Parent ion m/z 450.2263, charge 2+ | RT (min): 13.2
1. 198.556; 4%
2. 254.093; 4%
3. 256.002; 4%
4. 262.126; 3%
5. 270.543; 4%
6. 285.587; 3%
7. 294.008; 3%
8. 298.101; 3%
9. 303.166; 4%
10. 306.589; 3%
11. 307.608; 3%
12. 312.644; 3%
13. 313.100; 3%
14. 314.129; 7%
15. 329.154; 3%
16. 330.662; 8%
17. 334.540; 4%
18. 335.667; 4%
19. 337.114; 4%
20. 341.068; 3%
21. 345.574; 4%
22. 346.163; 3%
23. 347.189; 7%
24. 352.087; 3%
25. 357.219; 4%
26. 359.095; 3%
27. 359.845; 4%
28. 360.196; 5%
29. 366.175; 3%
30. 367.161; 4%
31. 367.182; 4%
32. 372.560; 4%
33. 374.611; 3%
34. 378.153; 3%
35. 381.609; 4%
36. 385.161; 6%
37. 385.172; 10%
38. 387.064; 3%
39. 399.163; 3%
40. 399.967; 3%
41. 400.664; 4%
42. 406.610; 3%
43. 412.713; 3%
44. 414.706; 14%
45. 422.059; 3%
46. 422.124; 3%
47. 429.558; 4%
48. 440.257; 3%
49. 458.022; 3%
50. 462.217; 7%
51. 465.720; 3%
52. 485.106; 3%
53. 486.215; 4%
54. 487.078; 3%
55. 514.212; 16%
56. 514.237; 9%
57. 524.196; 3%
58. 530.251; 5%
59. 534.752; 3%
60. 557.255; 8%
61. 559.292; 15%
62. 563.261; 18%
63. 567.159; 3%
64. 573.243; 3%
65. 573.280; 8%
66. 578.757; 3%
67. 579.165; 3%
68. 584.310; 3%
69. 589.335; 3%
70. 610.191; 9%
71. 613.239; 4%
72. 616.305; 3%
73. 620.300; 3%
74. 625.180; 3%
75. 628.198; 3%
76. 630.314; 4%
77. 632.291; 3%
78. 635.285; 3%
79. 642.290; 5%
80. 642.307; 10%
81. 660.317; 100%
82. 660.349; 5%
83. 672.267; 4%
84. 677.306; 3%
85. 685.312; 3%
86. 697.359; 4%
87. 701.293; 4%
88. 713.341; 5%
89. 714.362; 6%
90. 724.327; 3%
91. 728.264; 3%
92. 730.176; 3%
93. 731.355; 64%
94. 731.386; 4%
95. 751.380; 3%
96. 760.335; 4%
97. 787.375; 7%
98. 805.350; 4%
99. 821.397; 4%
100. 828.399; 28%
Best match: APAPTDAEK
Certainty: 99%
Intensity explained: 46%
Backbone bonds with an ion: 6 of 8
Protein: Cytochrome c (CCNA_01268, A0A0H3C7Q4)
Protein's organism: Caulobacter vibrioides
Specificity: one end was not made by the enzyme
Explained peaks:
y6 2+: 330.662
y3: 347.189
y7 2+: 366.175
internal-APTD: 385.172
y8 2+: 414.706
y4: 462.217
internal-PTDAE: 514.212
y5: 563.261
y6-H2O: 642.307
y6: 660.317
y7-H2O: 713.341
y7: 731.355
y8: 828.399

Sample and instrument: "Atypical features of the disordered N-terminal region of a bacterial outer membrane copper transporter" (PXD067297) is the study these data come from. Sample from Caulobacter vibrioides NA1000. Sample conditions: strain: NA1000; medium: PYE. Protein digestion was performed with trypsin. The peptides were measured on timsTOF Pro.